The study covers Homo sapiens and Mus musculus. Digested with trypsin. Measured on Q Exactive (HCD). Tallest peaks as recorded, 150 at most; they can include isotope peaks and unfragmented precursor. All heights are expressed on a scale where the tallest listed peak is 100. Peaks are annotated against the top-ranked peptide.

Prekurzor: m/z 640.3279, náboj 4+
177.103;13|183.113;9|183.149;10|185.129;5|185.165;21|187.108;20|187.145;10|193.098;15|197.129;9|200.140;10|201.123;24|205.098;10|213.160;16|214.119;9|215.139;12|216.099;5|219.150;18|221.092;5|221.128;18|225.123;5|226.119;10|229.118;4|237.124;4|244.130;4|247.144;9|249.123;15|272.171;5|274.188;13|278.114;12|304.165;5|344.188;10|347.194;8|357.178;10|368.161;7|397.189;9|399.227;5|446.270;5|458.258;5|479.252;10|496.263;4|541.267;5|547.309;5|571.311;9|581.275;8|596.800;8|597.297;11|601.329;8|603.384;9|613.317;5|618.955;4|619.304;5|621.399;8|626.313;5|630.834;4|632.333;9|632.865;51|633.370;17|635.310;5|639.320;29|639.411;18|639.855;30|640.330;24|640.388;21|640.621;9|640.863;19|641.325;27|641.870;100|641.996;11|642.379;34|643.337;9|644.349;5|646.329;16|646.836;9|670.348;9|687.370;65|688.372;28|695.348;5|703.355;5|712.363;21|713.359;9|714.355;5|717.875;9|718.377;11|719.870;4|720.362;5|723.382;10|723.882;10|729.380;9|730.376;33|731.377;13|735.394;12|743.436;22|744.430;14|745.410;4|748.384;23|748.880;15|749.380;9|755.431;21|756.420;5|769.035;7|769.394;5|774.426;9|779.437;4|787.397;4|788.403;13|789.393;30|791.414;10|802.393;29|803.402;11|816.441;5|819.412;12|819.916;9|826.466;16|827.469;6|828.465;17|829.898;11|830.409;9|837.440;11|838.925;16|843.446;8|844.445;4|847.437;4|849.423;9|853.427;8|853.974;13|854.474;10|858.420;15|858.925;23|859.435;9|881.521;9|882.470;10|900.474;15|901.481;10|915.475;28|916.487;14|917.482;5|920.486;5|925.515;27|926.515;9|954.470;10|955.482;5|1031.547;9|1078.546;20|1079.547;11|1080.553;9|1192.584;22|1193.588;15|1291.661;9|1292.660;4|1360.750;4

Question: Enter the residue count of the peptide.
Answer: 23 residues long.

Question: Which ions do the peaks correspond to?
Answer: 226.119 = b2-H2O; 244.130 = b2; 278.114 = GYG internal; 304.165 = GFV internal; 344.188 = y6++; 347.194 = y3; 357.178 = b7-NH3++; 368.161 = YGF internal; 458.258 = b4; 596.800 = y10++; 597.297 = y10++ M+1; 626.313 = b6-NH3; 640.330 = parent++++; 643.337 = b6; 646.329 = y11++; 646.836 = y11++ M+1; 670.348 = y6-NH3; 687.370 = y6; 688.372 = y6 M+1; 712.363 = b7-H2O; 719.870 = y12++; 730.376 = b7; 731.377 = b7 M+1; 748.384 = y13++; 748.880 = y13++ M+1; 749.380 = y13++ M+2; 802.393 = y7; 803.402 = y7 M+1; 829.898 = y14++; 843.446 = b8; 844.445 = b8 M+1; 849.423 = y15-H2O++; 853.427 = parent+++; 858.420 = y15++; 858.925 = y15++ M+1; 882.470 = b9-H2O; 900.474 = b9; 901.481 = b9 M+1; 915.475 = y8; 1078.546 = y9; 1079.547 = y9 M+1; 1080.553 = y9 M+2; 1192.584 = y10; 1193.588 = y10 M+1; 1291.661 = y11; 1292.660 = y11 M+1

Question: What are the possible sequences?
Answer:
* DKITGQSLGYGFVNYIDPKDAEK, probability 99%

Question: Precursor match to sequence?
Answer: The calculated value is m/z 640.3248, and the resulting error is +4.9 ppm.

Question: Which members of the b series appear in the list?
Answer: b2, b4, b6, b7, b8 and b9.

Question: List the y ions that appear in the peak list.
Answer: y3, y6, y7, y8, y9, y10, y11, y12, y13, y14 and y15.

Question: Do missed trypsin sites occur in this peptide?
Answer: 2; cleavage was missed after K2 and K19.